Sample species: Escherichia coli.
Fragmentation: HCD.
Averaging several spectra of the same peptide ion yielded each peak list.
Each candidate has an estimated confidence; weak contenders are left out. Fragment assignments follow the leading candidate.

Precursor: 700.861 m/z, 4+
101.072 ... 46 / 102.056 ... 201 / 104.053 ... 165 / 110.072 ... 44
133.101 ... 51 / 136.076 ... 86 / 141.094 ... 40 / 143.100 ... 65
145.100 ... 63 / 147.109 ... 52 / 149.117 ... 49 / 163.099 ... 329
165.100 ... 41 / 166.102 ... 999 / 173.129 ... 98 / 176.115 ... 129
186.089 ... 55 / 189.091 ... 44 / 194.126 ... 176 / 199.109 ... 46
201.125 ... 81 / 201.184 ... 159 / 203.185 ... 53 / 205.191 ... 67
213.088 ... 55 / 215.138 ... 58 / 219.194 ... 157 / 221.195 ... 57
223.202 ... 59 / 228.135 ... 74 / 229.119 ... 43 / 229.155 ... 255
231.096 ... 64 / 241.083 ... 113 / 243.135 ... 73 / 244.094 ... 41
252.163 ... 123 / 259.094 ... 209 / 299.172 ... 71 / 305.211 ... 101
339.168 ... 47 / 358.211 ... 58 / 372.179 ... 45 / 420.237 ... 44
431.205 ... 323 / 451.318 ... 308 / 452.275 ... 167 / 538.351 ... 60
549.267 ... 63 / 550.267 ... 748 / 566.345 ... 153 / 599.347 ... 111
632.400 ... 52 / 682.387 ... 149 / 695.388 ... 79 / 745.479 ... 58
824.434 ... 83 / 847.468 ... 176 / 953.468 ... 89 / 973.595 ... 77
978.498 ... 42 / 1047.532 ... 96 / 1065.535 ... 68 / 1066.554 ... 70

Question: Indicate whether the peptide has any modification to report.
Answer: Yes, as follows: an iTRAQ 8-plex tag on the N-terminus and an iTRAQ 8-plex tag on K18.

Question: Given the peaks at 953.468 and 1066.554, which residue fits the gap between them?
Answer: Observed 113.086, residue mass 113.084, matched to leucine or isoleucine (L/I).

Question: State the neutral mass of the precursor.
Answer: Neutral mass: 2799.415 Da; formula: (m/z − 1.00728) × 4.

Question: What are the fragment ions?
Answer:
102.056,E immonium
104.053,M immonium
299.172,internal INA
305.211,whole tag
372.179,internal IEE
451.318,y1
452.275,b1
566.345,y2
599.347,b2
682.387,b3-H2O
695.388,y3
824.434,y4
847.468,b4
953.468,y5
978.498,b5
1047.532,b6-H2O
1065.535,b6
1066.554,y6

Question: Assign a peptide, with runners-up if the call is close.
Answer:
1) (itraq8)-FFTFMSIEEINALEEEDK(itraq8) (0.99)